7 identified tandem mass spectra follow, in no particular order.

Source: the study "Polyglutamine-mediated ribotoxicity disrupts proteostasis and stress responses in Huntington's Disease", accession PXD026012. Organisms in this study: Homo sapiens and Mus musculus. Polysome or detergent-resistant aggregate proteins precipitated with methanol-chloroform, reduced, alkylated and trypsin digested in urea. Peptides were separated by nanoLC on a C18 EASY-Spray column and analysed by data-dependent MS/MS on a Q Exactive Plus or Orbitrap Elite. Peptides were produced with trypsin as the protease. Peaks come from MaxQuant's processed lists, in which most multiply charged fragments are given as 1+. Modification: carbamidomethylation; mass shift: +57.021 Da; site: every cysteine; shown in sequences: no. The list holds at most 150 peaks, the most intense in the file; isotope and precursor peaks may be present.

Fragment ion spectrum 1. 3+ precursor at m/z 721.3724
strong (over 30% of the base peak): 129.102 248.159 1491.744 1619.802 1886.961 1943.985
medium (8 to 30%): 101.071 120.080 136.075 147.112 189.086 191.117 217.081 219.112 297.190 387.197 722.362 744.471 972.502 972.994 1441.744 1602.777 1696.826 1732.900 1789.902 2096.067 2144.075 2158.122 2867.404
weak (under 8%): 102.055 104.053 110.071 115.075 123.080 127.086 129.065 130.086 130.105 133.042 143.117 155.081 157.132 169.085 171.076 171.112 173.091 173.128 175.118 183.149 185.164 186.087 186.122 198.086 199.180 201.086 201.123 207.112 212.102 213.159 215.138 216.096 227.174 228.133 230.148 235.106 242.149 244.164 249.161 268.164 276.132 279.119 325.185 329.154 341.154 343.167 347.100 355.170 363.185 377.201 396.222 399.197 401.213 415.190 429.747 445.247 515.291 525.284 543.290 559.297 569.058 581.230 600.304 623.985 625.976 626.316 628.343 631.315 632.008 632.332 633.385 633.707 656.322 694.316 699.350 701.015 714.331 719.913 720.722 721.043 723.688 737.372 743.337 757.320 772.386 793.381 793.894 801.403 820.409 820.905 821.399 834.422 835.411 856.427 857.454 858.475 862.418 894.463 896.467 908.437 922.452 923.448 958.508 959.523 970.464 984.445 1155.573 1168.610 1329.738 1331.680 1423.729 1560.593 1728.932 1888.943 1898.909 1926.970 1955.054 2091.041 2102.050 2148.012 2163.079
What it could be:
  AFGPGLQGGNAGSPARFTIDTK (99%)
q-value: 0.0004
Measured neutral mass: 2161.095 Da
Peak labels:
101.071,imm. Q
120.080,imm. F
127.086,internal GP-CO
129.065,internal AG
129.102,y1-H2O
130.086,y1-NH3
130.105,y1-H2O 13C
143.117,internal GL-CO
147.112,y1
155.081,internal GP
171.112,internal GL
173.091,y3-H2O^2+
186.087,internal QG
189.086,internal DT-CO
191.117,a2
198.086,internal AGS-H2O
212.102,internal GPG
215.138,internal TI
216.096,internal AGS
217.081,internal DT
219.112,b2
230.148,y2-H2O
242.149,internal LQ
248.159,y2
249.161,y2 13C
268.164,internal PGL
276.132,b3
325.185,internal GPGL
355.170,b4-H2O
363.185,y3
396.222,internal PGLQ
515.291,a6
525.284,b6-H2O
543.290,b6
559.297,y5-H2O
632.332,y12^2+
737.372,y15-H2O^2+
793.381,b17^2+
801.403,y16-H2O^2+
835.411,b18-NH3^2+
970.464,b11
972.502,y20^2+
1491.744,y15
1602.777,y16-NH3
1619.802,y16
1732.900,y17
1789.902,y18
1886.961,y19
1926.970,y20-NH3
1943.985,y20
2091.041,y21

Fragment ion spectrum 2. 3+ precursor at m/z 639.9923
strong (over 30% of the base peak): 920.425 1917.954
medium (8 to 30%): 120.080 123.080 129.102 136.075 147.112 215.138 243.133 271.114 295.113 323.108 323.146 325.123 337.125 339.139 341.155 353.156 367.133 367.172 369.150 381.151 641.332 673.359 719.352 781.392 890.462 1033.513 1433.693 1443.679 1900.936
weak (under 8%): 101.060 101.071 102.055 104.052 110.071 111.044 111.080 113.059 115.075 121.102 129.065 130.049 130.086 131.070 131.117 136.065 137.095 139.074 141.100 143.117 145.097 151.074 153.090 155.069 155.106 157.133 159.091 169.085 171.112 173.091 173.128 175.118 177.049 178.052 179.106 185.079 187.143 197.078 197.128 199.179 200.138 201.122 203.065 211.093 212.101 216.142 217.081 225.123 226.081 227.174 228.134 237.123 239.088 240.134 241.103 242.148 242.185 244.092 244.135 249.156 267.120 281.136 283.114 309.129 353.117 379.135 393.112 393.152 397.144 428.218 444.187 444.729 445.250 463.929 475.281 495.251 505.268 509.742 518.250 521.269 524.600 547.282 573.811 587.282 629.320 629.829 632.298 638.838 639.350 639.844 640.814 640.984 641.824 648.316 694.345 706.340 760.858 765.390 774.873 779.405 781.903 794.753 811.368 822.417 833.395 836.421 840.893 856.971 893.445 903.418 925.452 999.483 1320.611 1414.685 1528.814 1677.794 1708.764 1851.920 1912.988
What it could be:
  [+42.0106]-SNIKIFSGSSHQDLSQK (90%)
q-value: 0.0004
Measured neutral mass: 1916.955 Da
Peak labels:
101.071,imm. Q
102.055,a1
110.071,imm. H
120.080,imm. F
129.102,y1-H2O
130.049,b1
130.086,y1-NH3
147.112,y1
173.091,y3-NH3^2+
226.081,b2-H2O
244.092,b2
428.218,y7^2+
475.281,y4
521.269,y14^3+
587.282,y11^2+
781.392,y14^2+
1320.611,y12
1433.693,y13
1443.679,b13
1917.954,prec

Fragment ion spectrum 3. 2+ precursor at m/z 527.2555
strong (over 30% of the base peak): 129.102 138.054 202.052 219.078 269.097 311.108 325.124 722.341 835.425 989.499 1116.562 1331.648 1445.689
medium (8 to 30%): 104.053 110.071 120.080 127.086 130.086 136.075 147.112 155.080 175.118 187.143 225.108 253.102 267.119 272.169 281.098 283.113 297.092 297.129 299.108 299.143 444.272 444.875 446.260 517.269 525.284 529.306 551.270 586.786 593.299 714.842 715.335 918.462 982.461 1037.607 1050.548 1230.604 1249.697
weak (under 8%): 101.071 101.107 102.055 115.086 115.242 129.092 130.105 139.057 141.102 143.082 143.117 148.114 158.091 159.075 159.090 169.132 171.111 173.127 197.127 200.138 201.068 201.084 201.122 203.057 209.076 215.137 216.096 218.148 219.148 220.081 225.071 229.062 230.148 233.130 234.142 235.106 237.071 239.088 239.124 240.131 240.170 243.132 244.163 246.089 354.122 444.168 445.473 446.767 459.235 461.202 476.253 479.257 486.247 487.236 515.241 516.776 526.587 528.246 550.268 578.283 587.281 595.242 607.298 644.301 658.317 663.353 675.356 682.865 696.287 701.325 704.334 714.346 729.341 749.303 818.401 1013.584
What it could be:
  AM[+15.9949]IENFNAK (99%)
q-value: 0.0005
Measured neutral mass: 1052.496 Da
Peak labels:
101.107,imm. K
102.055,imm. E
104.053,imm. M
120.080,imm. F
129.102,y1-H2O
130.086,y1-NH3
130.105,y1-H2O 13C
147.112,y1
148.114,y1 13C
155.080,b2-CH4SO
200.138,y2-H2O
201.068,b2-H2O
201.122,y2-NH3
218.148,y2
219.078,b2
220.081,b2 13C
240.131,y4^2+
461.202,b4
479.257,y4
593.299,y5
658.317,b6-CH4SO
704.334,y6-H2O
722.341,y6
818.401,y7-NH3
835.425,y7
918.462,y8-CH4SO
982.461,y8

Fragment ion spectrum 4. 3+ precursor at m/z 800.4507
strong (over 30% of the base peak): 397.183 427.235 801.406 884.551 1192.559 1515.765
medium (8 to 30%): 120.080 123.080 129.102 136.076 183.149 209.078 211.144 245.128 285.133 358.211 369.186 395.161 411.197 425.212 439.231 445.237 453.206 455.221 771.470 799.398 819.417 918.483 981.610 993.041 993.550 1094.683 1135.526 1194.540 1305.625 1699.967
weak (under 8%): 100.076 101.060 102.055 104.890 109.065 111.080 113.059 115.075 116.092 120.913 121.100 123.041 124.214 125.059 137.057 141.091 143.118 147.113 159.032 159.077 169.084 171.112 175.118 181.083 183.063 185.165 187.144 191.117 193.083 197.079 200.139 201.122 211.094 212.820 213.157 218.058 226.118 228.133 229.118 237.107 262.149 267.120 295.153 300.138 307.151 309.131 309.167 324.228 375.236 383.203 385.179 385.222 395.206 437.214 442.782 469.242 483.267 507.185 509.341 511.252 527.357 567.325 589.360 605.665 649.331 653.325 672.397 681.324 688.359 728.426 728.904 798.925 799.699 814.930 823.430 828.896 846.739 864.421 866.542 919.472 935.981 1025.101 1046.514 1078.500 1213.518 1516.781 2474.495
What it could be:
  VLKSVPFLPLLGGCVDDTILSR (99%)
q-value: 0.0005
Measured neutral mass: 2398.330 Da
Peak labels:
120.080,imm. F
143.118,internal LG-CO
171.112,internal LG
175.118,y1
183.149,internal LP-CO
185.165,a2
201.122,internal LS
211.144,internal LP
213.157,b2
218.058,internal GC
228.133,internal LGG
245.128,y2-NH3
262.149,y2
324.228,b3-NH3
358.211,y3-NH3
375.236,y3
442.782,b8^2+
509.341,b5-H2O
527.357,b5
589.360,y5
653.325,y12^2+
771.470,b7
814.930,y15^2+
819.417,y7
866.542,b8-H2O
884.551,b8
918.483,y8
981.610,b9
1078.500,y9
1094.683,b10
1135.526,y10
1192.559,y11
1305.625,y12
1515.765,y14
1516.781,y14 13C

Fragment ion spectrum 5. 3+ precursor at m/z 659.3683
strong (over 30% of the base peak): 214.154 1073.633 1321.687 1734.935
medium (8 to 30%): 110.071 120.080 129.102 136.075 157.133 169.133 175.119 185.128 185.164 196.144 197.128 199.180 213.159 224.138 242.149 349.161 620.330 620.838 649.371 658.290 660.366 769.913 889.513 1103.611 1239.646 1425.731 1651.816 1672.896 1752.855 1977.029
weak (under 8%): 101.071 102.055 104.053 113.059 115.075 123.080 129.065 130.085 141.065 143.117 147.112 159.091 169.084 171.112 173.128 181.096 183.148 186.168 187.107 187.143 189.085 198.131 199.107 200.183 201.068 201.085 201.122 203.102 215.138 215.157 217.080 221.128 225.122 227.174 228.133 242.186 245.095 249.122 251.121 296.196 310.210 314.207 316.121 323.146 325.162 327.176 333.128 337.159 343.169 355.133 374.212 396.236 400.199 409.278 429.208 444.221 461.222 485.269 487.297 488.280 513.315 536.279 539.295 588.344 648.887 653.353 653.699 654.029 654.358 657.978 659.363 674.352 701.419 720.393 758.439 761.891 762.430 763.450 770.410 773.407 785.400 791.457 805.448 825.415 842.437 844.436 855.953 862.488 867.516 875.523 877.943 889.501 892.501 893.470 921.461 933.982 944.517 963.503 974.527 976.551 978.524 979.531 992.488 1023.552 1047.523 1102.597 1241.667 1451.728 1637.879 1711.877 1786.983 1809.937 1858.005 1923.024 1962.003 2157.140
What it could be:
  QLPVLWHQCLLTLAQR (99%)
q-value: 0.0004
Measured neutral mass: 1975.083 Da
Peak labels:
101.071,a1
110.071,imm. H
159.091,imm. W
175.119,y1
214.154,a2
215.157,a2 13C
224.138,b2-H2O
225.122,b2-NH3
242.149,b2
310.210,internal LPV
374.212,y3
487.297,y4
588.344,y5
620.330,y10^2+
653.353,prec-H2O^3+
659.363,prec^3+
701.419,y6
720.393,b6-NH3
769.913,y12^2+
770.410,y12^2+ 13C
974.527,y8
1102.597,y9
1239.646,y10
1425.731,y11
1637.879,y13
1734.935,y14

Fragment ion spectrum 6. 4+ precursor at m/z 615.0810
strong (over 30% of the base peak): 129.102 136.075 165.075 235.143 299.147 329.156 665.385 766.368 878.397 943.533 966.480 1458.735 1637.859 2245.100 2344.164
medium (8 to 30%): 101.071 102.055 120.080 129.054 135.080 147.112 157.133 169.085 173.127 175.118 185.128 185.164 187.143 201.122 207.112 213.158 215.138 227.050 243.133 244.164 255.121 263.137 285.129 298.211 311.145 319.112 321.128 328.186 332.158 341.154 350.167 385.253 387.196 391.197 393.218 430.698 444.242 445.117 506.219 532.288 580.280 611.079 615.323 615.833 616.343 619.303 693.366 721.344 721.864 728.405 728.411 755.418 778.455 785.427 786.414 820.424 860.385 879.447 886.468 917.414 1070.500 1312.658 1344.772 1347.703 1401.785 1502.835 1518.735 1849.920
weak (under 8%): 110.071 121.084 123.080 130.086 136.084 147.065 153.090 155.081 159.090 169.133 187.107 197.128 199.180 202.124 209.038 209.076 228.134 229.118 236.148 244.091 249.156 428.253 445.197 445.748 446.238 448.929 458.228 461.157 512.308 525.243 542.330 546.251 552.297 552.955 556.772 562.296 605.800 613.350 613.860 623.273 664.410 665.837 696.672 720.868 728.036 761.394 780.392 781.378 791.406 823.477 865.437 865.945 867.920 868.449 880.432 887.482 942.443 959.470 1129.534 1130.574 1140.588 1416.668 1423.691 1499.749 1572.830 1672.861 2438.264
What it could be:
  KGDSSAEELKLATQLTGPVM[+15.9949]PIR (90%)
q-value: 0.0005
Measured neutral mass: 2456.295 Da
Peak labels:
101.071,imm. Q
102.055,imm. E
175.118,y1
385.253,y3
393.218,y7^2+
532.288,y4
546.251,b6
664.410,y6-CH4SO
665.837,b13^2+
720.868,b14-H2O^2+
728.411,y6
785.427,y7
786.414,b15^2+
886.468,y8
917.414,b9
1140.588,b11-H2O
1312.658,b13-H2O
1458.735,b14
1672.861,b16

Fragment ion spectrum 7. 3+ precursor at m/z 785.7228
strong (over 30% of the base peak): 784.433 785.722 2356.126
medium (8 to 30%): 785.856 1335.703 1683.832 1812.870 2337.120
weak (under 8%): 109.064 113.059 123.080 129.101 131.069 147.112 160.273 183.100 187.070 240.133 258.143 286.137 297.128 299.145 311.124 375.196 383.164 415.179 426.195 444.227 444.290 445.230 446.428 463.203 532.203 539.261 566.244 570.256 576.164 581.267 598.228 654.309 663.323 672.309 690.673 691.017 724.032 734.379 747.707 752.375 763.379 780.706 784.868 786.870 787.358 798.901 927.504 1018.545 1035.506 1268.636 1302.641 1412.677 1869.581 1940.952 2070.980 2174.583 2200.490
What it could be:
  DAVEKESALSPGEDVQRGPQSR (90%)
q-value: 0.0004
Measured neutral mass: 2354.147 Da
Peak labels:
187.070,b2
258.143,a3
286.137,b3
415.179,b4
654.309,b6-H2O
663.323,y12^2+
672.309,b6
690.673,y19^3+
763.379,y14^2+
785.722,prec^3+
798.901,y15^2+
927.504,y8
1035.506,y19^2+
1412.677,y13
1683.832,y16
1812.870,y17
1940.952,y18